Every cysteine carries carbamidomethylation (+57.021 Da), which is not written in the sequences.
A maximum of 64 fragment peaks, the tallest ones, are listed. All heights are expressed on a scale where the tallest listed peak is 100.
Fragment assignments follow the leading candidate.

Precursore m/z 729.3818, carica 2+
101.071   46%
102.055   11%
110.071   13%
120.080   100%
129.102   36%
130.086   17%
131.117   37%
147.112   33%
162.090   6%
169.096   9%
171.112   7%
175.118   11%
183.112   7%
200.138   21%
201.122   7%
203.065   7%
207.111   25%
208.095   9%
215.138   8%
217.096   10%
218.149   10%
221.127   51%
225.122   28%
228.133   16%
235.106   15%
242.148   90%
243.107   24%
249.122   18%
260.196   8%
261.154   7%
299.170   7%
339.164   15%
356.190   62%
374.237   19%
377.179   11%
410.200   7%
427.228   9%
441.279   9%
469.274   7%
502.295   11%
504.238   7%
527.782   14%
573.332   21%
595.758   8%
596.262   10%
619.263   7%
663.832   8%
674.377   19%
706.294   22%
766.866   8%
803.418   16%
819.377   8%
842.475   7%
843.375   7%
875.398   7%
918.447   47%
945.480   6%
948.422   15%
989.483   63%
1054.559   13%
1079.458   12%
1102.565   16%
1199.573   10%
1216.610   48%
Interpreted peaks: 242.15 -> b2, 989.48 -> y9, 356.19 -> b3, 1216.61 -> y11, 918.45 -> y8, 101.07 -> imm Q, 129.10 -> y1-H2O, 147.11 -> y1, 225.12 -> b2-NH3, 243.11 -> int QN, 200.14 -> int NL-CO, 573.33 -> y5, 374.24 -> y3, 674.38 -> y6, 130.09 -> y1-NH3, 1102.57 -> y10, 228.13 -> int NL, 803.42 -> y7, 339.16 -> b3-NH3, 502.30 -> y4, 102.06 -> imm E, 1199.57 -> y11-NH3, 427.23 -> int QNLA, 441.28 -> a4, 663.83 -> y12-H2O++, 260.20 -> y2, 469.27 -> b4, 299.17 -> int NLA
Ranked matches:
1) IQNLADETAQNLK (secure)
Precursor error: -2.1 ppm | Bond coverage: 11 of 12 | Source protein: Exocyst complex component 8 (EXOC8, A0A671VPW5) | Taxon: Sparus aurata | Observed mass: 1456.749 Da
Probably mixed in: TFQMEISDENNK, charge 2, m/z 728.32; its peaks: 249.12 -> b2, 261.15 -> y2, 377.18 -> b3, 504.24 -> y4, 619.26 -> y5, 706.29 -> y6, 819.38 -> y7, 948.42 -> y8, 1079.46 -> y9

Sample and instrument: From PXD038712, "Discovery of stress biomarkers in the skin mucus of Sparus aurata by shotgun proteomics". The biological source of the sample is Sparus aurata. Conditions of this sample: material: skin mucus; treatment: repeated net-handling. Digestion enzyme: trypsin. The spectra were recorded on Q Exactive.